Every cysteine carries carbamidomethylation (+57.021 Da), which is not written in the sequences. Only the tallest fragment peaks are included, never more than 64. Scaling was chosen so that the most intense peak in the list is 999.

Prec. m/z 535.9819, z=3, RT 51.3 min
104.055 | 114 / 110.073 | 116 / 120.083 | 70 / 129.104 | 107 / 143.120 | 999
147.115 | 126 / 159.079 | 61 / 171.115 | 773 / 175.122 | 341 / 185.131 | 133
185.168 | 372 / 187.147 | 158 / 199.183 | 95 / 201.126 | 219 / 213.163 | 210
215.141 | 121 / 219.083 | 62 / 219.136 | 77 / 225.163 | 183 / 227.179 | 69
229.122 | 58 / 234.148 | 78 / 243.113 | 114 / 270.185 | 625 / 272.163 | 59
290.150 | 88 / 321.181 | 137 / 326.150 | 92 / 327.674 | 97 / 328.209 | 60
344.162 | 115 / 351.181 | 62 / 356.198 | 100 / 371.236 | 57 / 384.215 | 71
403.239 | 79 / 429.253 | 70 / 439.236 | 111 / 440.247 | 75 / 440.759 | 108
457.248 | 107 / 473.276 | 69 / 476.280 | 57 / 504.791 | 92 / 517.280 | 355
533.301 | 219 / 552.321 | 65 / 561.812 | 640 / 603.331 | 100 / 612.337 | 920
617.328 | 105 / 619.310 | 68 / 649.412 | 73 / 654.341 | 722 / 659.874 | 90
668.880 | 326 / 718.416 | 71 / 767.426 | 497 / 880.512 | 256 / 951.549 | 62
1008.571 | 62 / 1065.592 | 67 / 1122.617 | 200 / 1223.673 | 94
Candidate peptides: {"GIVLTGGGALLHNIDR": "confident"}
PTMs: none
Mass error: +14.9 ppm
Explained intensity: 82%
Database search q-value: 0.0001
Observed mass: 1604.924 Da
Order not shown by the fragments: G1-I2
Peak annotations:
- imm H, 110.073
- a2, 143.120
- int. TG, 159.079
- b2, 171.115
- y1, 175.122
- int. AL, 185.131
- int. IV-CO, 185.168
- int. LT-CO, 187.147
- int. LL-CO, 199.183
- int. ID-CO, 201.126
- int. IV, 213.163
- int. LT, 215.141
- int. LL, 227.179
- int. ID, 229.122
- int. GGGA, 243.113
- b3, 270.185
- int. LTG, 272.163
- y2, 290.150
- y5++, 327.674
- int. VLTG, 371.236
- y6++, 384.215
- y3, 403.239
- y7++, 440.759
- y8++, 476.280
- y9++, 504.791
- y4, 517.280
- y10++, 533.301
- y11++, 561.812
- y12-H2O++, 603.331
- y12++, 612.337
- y5, 654.341
- y13-H2O++, 659.874
- y13++, 668.880
- y14++, 718.416
- y6, 767.426
- y7, 880.512
- y8, 951.549
- y9, 1008.571
- y10, 1065.592
- y11, 1122.617
- y12, 1223.673

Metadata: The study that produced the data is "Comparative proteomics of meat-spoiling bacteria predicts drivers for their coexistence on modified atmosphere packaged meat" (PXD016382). Recorded for this sample: material: bacterial cells; medium: meat simulation medium; time: exponential growth phase. The digestion used trypsin. Fragmentation: HCD; instrument: Q Exactive HF-X.